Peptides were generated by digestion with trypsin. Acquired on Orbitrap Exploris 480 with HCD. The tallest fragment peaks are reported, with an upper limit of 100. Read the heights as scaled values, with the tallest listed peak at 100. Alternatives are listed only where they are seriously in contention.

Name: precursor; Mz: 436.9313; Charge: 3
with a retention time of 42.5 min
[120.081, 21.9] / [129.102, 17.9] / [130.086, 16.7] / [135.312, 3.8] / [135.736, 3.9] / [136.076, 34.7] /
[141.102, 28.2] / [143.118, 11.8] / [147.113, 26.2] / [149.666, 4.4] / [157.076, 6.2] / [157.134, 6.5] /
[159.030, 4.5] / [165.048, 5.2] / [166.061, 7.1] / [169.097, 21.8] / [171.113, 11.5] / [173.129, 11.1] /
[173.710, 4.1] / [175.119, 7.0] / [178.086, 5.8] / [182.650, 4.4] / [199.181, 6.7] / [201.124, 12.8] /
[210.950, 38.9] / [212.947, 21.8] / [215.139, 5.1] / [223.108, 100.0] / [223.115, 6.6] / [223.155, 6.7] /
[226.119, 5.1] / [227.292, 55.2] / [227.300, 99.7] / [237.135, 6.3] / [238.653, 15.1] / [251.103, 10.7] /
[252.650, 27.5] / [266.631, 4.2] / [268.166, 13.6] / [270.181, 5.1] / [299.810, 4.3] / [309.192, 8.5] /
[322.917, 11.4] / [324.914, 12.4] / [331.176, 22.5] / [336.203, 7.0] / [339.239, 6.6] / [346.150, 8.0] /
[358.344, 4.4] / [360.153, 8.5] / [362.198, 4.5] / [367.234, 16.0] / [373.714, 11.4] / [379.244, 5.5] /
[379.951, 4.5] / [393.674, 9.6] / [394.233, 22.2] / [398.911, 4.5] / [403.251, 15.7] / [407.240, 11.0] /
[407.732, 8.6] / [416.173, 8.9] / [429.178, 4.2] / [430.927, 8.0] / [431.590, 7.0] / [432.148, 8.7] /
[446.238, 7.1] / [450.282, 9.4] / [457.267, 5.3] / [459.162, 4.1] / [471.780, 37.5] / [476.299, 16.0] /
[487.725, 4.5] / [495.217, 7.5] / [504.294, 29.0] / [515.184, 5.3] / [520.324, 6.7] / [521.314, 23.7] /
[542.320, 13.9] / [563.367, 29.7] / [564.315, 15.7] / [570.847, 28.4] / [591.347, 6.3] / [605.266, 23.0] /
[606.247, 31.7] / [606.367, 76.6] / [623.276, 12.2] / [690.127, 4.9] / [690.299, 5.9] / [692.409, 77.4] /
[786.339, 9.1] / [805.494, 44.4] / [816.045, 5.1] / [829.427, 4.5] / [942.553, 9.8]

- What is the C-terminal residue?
  Lysine, symbol K.

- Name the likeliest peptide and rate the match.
  1. PAVVHIELFRK [0.99]

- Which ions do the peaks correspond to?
  147.113 (y1 +K), 450.282 (y3 +FR), 563.367 (y4 +L), 692.409 (y5 +E), 805.494 (y6 +I), 403.251 (y6²⁺), 942.553 (y7 +H), 471.780 (y7²⁺), 521.314 (y8²⁺ +V), 570.847 (y9²⁺ +V), 606.367 (y10²⁺ +A), 169.097 (b2 +PA), 268.166 (b3 +V), 367.234 (b4 +V), 504.294 (b5 +H), 252.650 (b5²⁺), 309.192 (b6²⁺ +I), 373.714 (b7²⁺ +E), 129.102 (y1-H2O), 130.086 (y1-NH3), 141.102 (a2), 339.239 (a4), 476.299 (a5), 430.927 (parent-H2O³⁺), 270.181 (internal AVV), 336.203 (internal VVH), 407.240 (internal AVVH), 120.081 (F immonium)

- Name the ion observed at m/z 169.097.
  For m/z 169.097, the assignment is b2: the first 2 residues (PA), charge 1+.